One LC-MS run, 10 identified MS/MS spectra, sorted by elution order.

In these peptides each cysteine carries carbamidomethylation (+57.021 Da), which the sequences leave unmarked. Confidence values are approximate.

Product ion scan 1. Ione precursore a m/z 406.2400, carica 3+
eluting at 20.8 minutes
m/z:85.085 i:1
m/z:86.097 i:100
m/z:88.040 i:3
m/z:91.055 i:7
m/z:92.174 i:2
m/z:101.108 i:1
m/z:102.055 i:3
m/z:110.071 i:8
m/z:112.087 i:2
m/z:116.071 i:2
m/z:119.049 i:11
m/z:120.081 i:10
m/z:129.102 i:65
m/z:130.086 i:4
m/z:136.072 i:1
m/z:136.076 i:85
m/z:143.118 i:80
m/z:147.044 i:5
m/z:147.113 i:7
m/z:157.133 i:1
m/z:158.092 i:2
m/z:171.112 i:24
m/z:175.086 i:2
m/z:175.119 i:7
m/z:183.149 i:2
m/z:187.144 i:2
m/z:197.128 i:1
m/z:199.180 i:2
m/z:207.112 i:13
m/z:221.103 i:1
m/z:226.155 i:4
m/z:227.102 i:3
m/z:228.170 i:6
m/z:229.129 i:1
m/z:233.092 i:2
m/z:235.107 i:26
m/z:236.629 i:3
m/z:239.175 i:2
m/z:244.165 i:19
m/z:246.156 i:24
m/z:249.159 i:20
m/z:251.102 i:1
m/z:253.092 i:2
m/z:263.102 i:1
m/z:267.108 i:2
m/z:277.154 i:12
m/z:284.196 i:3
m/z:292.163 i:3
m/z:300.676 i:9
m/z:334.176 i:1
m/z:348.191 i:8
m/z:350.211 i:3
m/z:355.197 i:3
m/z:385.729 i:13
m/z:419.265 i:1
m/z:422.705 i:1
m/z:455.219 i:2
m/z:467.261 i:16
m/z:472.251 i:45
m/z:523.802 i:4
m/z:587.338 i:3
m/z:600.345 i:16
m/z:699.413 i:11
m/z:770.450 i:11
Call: GLLYAVKPEAR, probability 99%
Error: +0.5 ppm | Bonds covered: 8 of 10 | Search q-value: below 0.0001 | Protein: Transcription termination/antitermination protein NusA (nusA, B6ENE1) | Organism: Aliivibrio salmonicida | Order not fixed by the main ion series: G1-L2, P8-E9
Fragment ions: 175.119: y1; 246.156: y2; 472.251: y4; 236.629: y4++; 600.345: y5; 300.676: y5++; 699.413: y6; 350.211: y6++; 770.450: y7; 385.729: y7++; 467.261: y8++; 523.802: y9++; 171.112: b2; 284.196: b3; 158.092: y1-NH3; 229.129: y2-NH3; 455.219: y4-NH3; 292.163: y5-NH3++; 143.118: a2; 207.112: int(YA-CO); 226.155: int(KP); 227.102: int(PE); 228.170: int(VK); 235.107: int(YA); 249.159: int(LY-CO); 277.154: int(LY); 334.176: int(YAV); 348.191: int(LYA); 355.197: int(KPE); 86.097: Imm-L/I; 101.108: Imm-K; 102.055: Imm-E; 112.087: Imm-R-NH3; 136.076: Imm-Y

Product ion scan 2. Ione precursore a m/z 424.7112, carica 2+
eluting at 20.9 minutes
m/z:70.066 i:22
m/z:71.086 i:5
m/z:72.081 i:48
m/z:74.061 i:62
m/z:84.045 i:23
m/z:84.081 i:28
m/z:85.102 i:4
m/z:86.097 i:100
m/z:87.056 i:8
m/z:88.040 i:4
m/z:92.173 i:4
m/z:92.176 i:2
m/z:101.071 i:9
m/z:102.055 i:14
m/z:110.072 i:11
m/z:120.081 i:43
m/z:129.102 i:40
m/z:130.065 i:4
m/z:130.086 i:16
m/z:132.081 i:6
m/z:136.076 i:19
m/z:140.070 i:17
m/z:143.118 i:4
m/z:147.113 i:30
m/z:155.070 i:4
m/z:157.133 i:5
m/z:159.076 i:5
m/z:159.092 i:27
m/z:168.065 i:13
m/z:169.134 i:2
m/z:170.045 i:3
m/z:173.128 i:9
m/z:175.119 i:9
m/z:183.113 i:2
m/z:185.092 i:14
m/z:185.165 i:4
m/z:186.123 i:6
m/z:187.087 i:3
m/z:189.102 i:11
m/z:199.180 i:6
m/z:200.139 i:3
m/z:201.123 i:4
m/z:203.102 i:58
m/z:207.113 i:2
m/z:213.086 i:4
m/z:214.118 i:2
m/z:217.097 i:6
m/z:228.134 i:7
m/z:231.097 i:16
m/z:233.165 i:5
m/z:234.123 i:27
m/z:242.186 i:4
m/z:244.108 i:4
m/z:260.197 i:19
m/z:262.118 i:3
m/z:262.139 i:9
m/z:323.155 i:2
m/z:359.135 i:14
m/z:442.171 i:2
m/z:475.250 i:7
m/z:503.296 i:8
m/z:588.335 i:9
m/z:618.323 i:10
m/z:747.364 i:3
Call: TEDGWLK, probability 99%
Error: +0.3 ppm | Bonds covered: 5 of 6 | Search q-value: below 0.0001 | Protein: Bacterial extracellular solute-binding protein (VSAL_II0445, B6ER69) | Organism: Aliivibrio salmonicida | Order not fixed by the main ion series: G4-W5
Fragment ions: 147.113: y1; 260.197: y2; 503.296: y4; 618.323: y5; 747.364: y6; 231.097: b2; 129.102: y1-H2O; 130.086: y1-NH3; 242.186: y2-H2O; 213.086: b2-H2O; 74.061: a1; 203.102: a2; 244.108: int(GW); 359.135: int(DGW); 84.045: Imm-E-H2O; 84.081: Imm-K-NH3; 86.097: Imm-L/I; 88.040: Imm-D; 102.055: Imm-E; 159.092: Imm-W

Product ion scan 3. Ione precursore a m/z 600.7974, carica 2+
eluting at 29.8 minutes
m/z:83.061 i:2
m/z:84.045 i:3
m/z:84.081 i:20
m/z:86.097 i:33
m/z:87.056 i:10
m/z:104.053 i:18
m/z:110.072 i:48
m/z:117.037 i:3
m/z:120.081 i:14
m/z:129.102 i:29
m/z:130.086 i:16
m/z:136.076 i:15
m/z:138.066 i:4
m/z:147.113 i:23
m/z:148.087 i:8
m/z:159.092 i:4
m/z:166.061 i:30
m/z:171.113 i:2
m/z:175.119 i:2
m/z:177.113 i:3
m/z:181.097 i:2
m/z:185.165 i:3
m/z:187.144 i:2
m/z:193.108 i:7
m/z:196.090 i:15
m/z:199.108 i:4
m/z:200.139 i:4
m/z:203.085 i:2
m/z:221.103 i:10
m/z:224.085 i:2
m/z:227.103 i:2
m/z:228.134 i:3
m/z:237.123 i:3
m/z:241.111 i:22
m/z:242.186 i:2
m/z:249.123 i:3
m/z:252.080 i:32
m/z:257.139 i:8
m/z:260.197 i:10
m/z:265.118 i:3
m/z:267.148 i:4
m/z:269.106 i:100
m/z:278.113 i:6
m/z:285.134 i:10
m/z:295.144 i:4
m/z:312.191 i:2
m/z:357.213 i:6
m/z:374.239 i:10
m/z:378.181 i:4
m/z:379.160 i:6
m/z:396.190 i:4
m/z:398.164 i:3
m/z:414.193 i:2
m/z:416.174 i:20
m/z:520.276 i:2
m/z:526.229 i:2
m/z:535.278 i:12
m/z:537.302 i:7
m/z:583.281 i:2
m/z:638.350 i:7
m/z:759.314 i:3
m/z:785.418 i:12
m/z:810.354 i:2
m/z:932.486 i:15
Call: MHFFTYNLK, probability 99%
Error: +0.4 ppm | Bonds covered: 8 of 8 | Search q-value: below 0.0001 | Protein: Extracellular protein (VSAL_II0252, B6EQM9) | Organism: Aliivibrio salmonicida | Order not fixed by the main ion series: none
Fragment ions: 147.113: y1; 260.197: y2; 374.239: y3; 537.302: y4; 638.350: y5; 785.418: y6; 932.486: y7; 535.278: y8++; 269.106: b2; 416.174: b3; 129.102: y1-H2O; 130.086: y1-NH3; 242.186: y2-H2O; 357.213: y3-NH3; 520.276: y4-NH3; 398.164: b3-H2O; 241.111: a2; 200.139: int(NL-CO); 228.134: int(NL); 237.123: int(TY-CO); 249.123: int(FT); 257.139: int(HF-CO); 265.118: int(TY); 267.148: int(FF-CO); 278.113: int(YN); 285.134: int(HF); 295.144: int(FF); 378.181: int(FFT-H2O); 379.160: int(TYN); 396.190: int(FFT); 526.229: int(FTYN); 84.081: Imm-K-NH3; 86.097: Imm-L/I; 87.056: Imm-N; 104.053: Imm-M; 110.072: Imm-H; 120.081: Imm-F; 136.076: Imm-Y

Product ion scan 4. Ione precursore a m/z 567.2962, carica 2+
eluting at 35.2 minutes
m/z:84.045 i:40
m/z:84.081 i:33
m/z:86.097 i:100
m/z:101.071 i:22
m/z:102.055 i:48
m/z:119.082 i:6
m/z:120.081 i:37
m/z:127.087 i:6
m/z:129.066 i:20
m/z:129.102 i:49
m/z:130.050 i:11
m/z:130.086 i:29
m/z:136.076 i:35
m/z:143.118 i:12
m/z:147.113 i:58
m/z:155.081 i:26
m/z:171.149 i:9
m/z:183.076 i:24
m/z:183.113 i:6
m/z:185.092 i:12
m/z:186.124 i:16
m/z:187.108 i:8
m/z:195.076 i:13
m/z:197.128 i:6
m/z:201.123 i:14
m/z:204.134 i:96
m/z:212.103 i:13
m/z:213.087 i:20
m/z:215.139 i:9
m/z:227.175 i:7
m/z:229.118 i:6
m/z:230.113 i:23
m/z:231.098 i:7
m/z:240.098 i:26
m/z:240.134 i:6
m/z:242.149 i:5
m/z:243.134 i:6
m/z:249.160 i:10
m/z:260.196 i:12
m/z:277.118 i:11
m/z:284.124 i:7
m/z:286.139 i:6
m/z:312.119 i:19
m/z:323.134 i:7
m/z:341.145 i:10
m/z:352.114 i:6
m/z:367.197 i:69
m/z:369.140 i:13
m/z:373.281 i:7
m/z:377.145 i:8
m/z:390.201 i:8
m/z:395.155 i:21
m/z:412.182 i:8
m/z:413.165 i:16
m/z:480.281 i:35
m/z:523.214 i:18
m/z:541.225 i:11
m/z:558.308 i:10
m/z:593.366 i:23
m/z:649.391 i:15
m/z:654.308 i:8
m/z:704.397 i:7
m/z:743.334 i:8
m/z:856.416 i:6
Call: (-17.03)-QAETQILYGK, probability 99%
Error: +1.2 ppm | Bonds covered: 8 of 9 | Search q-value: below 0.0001 | Protein: Protein RecA (recA, B6ENH8) | Organism: Aliivibrio salmonicida | Order not fixed by the main ion series: Q1-A2
Fragment ions: 147.113: y1; 204.134: y2; 367.197: y3; 480.281: y4; 593.366: y5; 183.076: b2; 312.119: b3; 413.165: b4; 541.225: b5; 654.308: b6; 129.102: y1-H2O; 130.086: y1-NH3; 186.124: y2-H2O; 187.108: y2-NH3; 704.397: y6-NH3; 395.155: b4-H2O; 523.214: b5-H2O; 84.045: a1; 155.081: a2; 284.124: a3; 212.103: int(TQ-H2O); 213.087: int(ET-H2O); 227.175: int(IL); 230.113: int(TQ); 231.098: int(ET); 242.149: int(QI); 84.081: Imm-K-NH3; 86.097: Imm-L/I; 101.071: Imm-Q; 102.055: Imm-E; 136.076: Imm-Y

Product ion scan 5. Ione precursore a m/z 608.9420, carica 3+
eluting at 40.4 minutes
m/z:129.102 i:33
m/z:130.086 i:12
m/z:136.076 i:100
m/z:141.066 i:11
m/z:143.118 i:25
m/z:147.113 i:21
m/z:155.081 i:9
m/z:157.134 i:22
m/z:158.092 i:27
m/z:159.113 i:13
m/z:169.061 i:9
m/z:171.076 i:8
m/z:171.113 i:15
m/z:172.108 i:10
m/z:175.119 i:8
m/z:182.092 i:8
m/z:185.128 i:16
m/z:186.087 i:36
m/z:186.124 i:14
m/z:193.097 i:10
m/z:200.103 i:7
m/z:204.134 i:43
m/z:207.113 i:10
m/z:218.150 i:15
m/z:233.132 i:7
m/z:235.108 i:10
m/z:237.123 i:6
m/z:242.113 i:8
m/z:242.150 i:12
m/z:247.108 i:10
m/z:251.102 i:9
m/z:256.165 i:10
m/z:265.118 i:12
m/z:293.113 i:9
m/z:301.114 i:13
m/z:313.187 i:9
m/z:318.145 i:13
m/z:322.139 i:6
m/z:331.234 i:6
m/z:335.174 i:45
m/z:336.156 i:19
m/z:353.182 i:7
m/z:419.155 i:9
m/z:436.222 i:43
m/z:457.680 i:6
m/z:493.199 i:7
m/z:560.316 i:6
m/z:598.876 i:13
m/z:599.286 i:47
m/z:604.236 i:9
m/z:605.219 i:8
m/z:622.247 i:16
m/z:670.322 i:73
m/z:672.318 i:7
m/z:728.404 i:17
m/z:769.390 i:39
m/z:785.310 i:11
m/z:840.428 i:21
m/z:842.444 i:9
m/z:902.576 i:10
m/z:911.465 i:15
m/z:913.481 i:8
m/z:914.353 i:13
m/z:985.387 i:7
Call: NADYTGYEAAVAYTMGK, probability 99%
Error: +0.3 ppm | Bonds covered: 13 of 16 | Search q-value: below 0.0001 | Protein: Major outer membrane protein OmpU (ompU, B6END2) | Organism: Aliivibrio salmonicida | Order not fixed by the main ion series: N1-A2, Y4-G6
Fragment ions: 147.113: y1; 204.134: y2; 335.174: y3; 436.222: y4; 599.286: y5; 670.322: y6; 769.390: y7; 840.428: y8; 911.465: y9; 186.087: b2; 301.114: b3; 622.247: b6; 785.310: b7; 914.353: b8; 985.387: b9; 129.102: y1-H2O; 130.086: y1-NH3; 186.124: y2-H2O; 318.145: y3-NH3; 672.318: y13-H2O++; 169.061: b2-NH3; 604.236: b6-H2O; 605.219: b6-NH3; 158.092: a2; 143.118: int(AV-CO); 171.113: int(AV); 207.113: int(AY-CO); 235.108: int(AY); 237.123: int(YT-CO); 242.150: int(AAV); 247.108: int(YT-H2O); 265.118: int(YT); 293.113: int(YE); 313.187: int(AAVA); 322.139: int(YTG); 336.156: int(AYT); 136.076: Imm-Y

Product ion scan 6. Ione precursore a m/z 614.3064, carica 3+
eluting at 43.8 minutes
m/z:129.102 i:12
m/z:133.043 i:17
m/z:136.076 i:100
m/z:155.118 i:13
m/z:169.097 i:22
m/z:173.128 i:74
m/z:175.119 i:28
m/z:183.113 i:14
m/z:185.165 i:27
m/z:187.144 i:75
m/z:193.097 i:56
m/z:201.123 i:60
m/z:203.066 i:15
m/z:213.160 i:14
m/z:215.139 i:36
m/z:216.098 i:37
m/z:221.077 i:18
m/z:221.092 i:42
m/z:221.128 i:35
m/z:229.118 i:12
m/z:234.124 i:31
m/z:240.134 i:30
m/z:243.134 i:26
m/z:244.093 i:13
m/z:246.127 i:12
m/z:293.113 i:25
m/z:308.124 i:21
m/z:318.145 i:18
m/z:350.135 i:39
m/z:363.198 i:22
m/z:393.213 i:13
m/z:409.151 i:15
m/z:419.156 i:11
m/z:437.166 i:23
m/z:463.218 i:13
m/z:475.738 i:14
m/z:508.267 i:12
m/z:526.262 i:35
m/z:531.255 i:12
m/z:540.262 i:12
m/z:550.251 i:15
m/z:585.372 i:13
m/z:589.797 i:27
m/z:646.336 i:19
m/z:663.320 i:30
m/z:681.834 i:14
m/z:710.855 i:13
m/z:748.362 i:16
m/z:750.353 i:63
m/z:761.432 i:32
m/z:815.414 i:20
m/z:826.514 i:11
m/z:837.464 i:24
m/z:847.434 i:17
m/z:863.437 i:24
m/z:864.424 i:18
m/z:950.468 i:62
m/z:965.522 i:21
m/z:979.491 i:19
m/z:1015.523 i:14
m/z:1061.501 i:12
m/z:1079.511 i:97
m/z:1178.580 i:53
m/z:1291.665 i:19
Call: LSGYELVESLSHYSTR, probability 99%
Error: -1.6 ppm | Bonds covered: 12 of 15 | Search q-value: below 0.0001 | Protein: Exported amidase (VSAL_I1243, B6EJY1) | Organism: Aliivibrio salmonicida | Order not fixed by the main ion series: L1-S2, G3-Y4, S14-T15
Fragment ions: 175.119: y1; 363.198: y3; 526.262: y4; 663.320: y5; 750.353: y6; 863.437: y7; 950.468: y8; 475.738: y8++; 1079.511: y9; 540.262: y9++; 589.797: y10++; 1291.665: y11; 646.336: y11++; 710.855: y12++; 201.123: b2; 550.251: b5; 1061.501: y9-H2O; 531.255: y9-H2O++; 183.113: b2-H2O; 240.134: b3-H2O; 173.128: a2; 185.165: int(LV-CO); 193.097: int(GY-CO); 213.160: int(LV); 215.139: int(EL-CO); 221.092: int(GY); 229.118: int(VE); 243.134: int(EL); 293.113: int(YE); 308.124: int(SGY); 350.135: int(GYE); 437.166: int(SGYE); 463.218: int(GYEL); 136.076: Imm-Y

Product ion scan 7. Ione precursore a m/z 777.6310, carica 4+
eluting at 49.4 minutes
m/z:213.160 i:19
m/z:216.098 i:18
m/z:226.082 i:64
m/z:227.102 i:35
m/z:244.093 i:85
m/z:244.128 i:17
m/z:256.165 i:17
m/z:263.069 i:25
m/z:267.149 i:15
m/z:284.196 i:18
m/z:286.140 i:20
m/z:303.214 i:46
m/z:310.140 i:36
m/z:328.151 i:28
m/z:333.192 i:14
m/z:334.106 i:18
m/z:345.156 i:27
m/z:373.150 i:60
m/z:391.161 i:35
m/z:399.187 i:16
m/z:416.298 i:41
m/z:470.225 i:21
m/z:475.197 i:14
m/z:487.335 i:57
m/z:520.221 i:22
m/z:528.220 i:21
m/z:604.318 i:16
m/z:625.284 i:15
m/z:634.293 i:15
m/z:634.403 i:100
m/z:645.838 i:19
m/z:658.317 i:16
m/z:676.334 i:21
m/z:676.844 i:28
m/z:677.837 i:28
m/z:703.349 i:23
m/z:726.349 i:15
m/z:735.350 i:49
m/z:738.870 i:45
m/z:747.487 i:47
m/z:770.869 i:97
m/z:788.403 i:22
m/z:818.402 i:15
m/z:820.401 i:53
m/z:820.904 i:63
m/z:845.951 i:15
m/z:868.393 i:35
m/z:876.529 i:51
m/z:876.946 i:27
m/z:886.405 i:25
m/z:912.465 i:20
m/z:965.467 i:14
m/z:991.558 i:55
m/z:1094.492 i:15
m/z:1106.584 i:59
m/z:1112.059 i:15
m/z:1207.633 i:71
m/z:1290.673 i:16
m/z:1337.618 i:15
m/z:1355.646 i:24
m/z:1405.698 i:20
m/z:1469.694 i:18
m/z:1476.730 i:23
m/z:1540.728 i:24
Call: ENFFGKYPETAALVADM(+15.99)TDDEIFALKR, probability 99%
Error: -0.3 ppm | Bonds covered: 18 of 26 | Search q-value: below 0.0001 | Protein: Pyruvate dehydrogenase E1 component (aceE, B6ELF6) | Organism: Aliivibrio salmonicida | Order not fixed by the main ion series: E1-N2, F4-Y7, P8-A11, K26-R27
Fragment ions: 303.214: y2; 416.298: y3; 487.335: y4; 634.403: y5; 747.487: y6; 876.529: y7; 991.558: y8; 1106.584: y9; 1207.633: y10; 604.318: y10++; 677.837: y11++; 1469.694: y12; 735.350: y12++; 1540.728: y13; 770.869: y13++; 820.401: y14++; 876.946: y15++; 912.465: y16++; 244.093: b2; 391.161: b3; 886.405: b7; 1290.673: y11-CH4SO; 645.838: y11-CH4SO++; 1405.698: y12-CH4SO; 703.349: y12-CH4SO++; 1476.730: y13-CH4SO; 738.870: y13-CH4SO++; 788.403: y14-CH4SO++; 226.082: b2-H2O; 373.150: b3-H2O; 520.221: b4-H2O; 868.393: b7-H2O; 1094.492: b9-H2O; 1337.618: b12-H2O; 726.349: b13-NH3++; 216.098: a2; 213.160: int(LV); 227.102: int(PE); 244.128: int(TAA); 256.165: int(AAL); 263.069: int(DM(+15.99)); 284.196: int(ALV); 286.140: int(VAD); 310.140: int(PET-H2O); 328.151: int(PET); 333.192: int(FGK); 334.106: int(ADM(+15.99)); 399.187: int(PETA); 470.225: int(PETAA); 820.904: y14++ isotope

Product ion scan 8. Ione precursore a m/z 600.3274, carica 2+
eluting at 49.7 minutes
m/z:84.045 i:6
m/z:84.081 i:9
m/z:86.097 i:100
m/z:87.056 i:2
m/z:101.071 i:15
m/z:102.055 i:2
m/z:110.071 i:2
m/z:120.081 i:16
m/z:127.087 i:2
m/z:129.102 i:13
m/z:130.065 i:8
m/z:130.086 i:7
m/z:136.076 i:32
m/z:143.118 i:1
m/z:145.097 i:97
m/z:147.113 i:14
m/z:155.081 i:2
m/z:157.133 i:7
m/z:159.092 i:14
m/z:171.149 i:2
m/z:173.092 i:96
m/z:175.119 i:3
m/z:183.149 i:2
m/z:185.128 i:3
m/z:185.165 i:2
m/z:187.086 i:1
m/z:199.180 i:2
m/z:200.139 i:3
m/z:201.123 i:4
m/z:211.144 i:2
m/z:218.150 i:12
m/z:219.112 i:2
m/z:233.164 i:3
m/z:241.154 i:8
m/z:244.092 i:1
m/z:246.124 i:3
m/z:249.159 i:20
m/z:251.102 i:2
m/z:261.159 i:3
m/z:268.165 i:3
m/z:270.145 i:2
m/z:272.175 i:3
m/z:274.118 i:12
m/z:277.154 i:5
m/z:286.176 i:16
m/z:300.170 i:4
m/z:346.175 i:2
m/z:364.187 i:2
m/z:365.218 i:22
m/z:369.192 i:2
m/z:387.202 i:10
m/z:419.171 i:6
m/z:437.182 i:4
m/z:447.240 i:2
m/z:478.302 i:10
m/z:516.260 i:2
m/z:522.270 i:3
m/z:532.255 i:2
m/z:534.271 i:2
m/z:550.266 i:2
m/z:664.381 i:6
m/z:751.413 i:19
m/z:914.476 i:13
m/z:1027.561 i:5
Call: TALYSWLFAK, probability 99%
Error: +1.3 ppm | Bonds covered: 8 of 9 | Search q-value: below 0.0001 | Protein: Glutamate--tRNA ligase (gltX, B6EJQ3) | Organism: Aliivibrio salmonicida | Order not fixed by the main ion series: T1-A2
Fragment ions: 147.113: y1; 218.150: y2; 365.218: y3; 478.302: y4; 664.381: y5; 751.413: y6; 914.476: y7; 1027.561: y8; 173.092: b2; 286.176: b3; 129.102: y1-H2O; 130.086: y1-NH3; 200.139: y2-H2O; 201.123: y2-NH3; 155.081: b2-H2O; 268.165: b3-H2O; 145.097: a2; 157.133: int(AL-CO); 185.128: int(AL); 219.112: int(FA); 233.164: int(LF-CO); 246.124: int(SW-CO); 249.159: int(LY-CO); 251.102: int(YS); 261.159: int(LF); 272.175: int(WL-CO); 274.118: int(SW); 277.154: int(LY); 300.170: int(WL); 346.175: int(LYS-H2O); 364.187: int(LYS); 369.192: int(SWL-H2O); 387.202: int(SWL); 419.171: int(YSW-H2O); 437.182: int(YSW); 447.240: int(WLF); 534.271: int(SWLF); 550.266: int(LYSW); 84.081: Imm-K-NH3; 86.097: Imm-L/I; 120.081: Imm-F; 136.076: Imm-Y; 159.092: Imm-W

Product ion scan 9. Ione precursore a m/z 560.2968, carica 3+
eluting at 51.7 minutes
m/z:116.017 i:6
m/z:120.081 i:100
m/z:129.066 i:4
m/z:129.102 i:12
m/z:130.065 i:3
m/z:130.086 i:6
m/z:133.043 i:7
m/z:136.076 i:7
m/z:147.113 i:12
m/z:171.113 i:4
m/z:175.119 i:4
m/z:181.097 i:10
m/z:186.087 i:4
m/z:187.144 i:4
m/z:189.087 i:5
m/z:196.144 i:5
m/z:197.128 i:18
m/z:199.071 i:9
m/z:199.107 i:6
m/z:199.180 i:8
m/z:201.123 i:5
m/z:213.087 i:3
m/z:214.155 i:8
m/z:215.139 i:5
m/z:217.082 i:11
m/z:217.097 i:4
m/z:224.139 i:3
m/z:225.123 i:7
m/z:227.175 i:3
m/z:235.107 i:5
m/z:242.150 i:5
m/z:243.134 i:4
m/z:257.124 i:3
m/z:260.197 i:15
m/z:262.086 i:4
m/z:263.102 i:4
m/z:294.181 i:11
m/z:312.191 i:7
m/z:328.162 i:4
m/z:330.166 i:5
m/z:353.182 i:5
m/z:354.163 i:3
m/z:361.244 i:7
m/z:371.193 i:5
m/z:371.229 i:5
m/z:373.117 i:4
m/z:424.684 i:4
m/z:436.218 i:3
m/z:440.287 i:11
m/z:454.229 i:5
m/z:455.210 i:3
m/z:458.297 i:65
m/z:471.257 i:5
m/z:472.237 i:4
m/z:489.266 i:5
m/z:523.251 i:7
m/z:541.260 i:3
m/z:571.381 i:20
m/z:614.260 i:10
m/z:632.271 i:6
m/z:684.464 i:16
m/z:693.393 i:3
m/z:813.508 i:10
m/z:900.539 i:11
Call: QIETCFSELLPTLK, probability 99%
Error: +2.3 ppm | Bonds covered: 12 of 13 | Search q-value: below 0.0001 | Protein: Adenosylmethionine-8-amino-7-oxononanoate aminotransferase (bioA, B6ESC8) | Organism: Aliivibrio salmonicida | Order not fixed by the main ion series: Q1-I2
Fragment ions: 147.113: y1; 260.197: y2; 361.244: y3; 458.297: y4; 571.381: y5; 684.464: y6; 813.508: y7; 900.539: y8; 242.150: b2; 371.193: b3; 472.237: b4; 632.271: b5; 129.102: y1-H2O; 130.086: y1-NH3; 440.287: y4-H2O; 224.139: b2-H2O; 225.123: b2-NH3; 353.182: b3-H2O; 354.163: b3-NH3; 454.229: b4-H2O; 455.210: b4-NH3; 614.260: b5-H2O; 214.155: a2; 171.113: int(PT-CO); 181.097: int(PT-H2O); 187.144: int(TL-CO); 189.087: int(SE-CO); 197.128: int(TL-H2O); 199.071: int(SE-H2O); 199.107: int(PT); 199.180: int(LL-CO); 215.139: int(TL); 217.082: int(SE); 217.097: int(FS-H2O); 227.175: int(LL); 235.107: int(FS); 243.134: int(IE); 262.086: int(TC); 294.181: int(LPT-H2O); 312.191: int(LPT); 330.166: int(SEL); 120.081: Imm-F; 133.043: Imm-C(cam)

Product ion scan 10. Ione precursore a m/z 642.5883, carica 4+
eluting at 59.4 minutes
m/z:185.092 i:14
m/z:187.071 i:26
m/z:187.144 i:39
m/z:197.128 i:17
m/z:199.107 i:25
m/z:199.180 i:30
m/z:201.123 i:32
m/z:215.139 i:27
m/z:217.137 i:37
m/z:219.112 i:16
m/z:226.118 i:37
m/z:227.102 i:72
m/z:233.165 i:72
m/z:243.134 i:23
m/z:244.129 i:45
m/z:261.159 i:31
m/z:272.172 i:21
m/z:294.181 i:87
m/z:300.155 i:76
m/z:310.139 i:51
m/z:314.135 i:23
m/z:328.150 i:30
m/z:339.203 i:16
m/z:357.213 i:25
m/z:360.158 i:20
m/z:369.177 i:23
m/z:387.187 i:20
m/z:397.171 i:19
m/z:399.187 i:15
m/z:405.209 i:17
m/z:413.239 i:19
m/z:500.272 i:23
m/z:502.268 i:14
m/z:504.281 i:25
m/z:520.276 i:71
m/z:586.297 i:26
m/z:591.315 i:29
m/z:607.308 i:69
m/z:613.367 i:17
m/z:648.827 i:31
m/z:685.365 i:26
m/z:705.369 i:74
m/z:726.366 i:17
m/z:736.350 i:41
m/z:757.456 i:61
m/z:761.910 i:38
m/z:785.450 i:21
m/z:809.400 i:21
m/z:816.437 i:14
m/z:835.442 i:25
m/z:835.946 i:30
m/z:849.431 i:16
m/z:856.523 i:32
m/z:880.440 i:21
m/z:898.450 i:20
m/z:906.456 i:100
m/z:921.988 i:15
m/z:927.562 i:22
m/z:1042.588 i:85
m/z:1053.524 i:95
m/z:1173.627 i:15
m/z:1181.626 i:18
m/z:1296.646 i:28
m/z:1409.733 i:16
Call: LGELSPETAFILDKFGLESPEFK, probability 99%
Error: +1.3 ppm | Bonds covered: 16 of 22 | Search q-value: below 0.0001 | Protein: inorganic diphosphatase (ppaC, B6ES08) | Organism: Aliivibrio salmonicida | Order not fixed by the main ion series: L1-E3, P6-E7, T8-A9, P20-E21, F22-K23
Fragment ions: 294.181: y2; 520.276: y4; 607.308: y5; 736.350: y6; 849.431: y7; 906.456: y8; 1053.524: y9; 1181.626: y10; 591.315: y10++; 1296.646: y11; 648.827: y11++; 1409.733: y12; 705.369: y12++; 761.910: y13++; 835.442: y14++; 300.155: b3; 413.239: b4; 500.272: b5; 726.366: b7; 898.450: b9; 405.209: y3-H2O; 502.268: y4-H2O; 809.400: b8-H2O; 880.440: b9-H2O; 185.092: int(SP); 187.071: int(GE); 199.107: int(PE-CO); 201.123: int(LS); 215.139: int(EL-CO); 219.112: int(AF); 227.102: int(PE); 233.165: int(FI-CO); 243.134: int(EL); 244.129: int(DK); 261.159: int(FI); 310.139: int(PET-H2O); 314.135: int(SPE); 328.150: int(PET); 357.213: int(LDK); 387.187: int(GELS); 399.187: int(PETA); 504.281: int(LDKF); 835.946: y14++ isotope

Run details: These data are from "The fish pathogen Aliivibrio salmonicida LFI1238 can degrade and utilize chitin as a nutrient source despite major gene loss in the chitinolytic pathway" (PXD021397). Organism of origin: Aliivibrio salmonicida LFI1238. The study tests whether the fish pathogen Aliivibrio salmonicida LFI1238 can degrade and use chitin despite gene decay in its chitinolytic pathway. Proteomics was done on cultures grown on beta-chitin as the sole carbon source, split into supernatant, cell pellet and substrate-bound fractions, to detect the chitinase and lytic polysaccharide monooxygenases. Cultures in minimal medium with 1% beta-chitin harvested at mid-exponential phase; supernatant, pellet and chitin-bound fractions; BugBuster lysis, TCA precipitation, short SDS-gel cleanup, in-gel trypsin digestion, C18 ZipTip; label-free LC-MS/MS on Q Exactive. Sample conditions: strain: LFI1238; medium: minimal medium with 1% beta-chitin as sole carbon source; time: mid-exponential phase. Digested with trypsin. The fragmentation method was HCD, and the measurements were made on Q Exactive.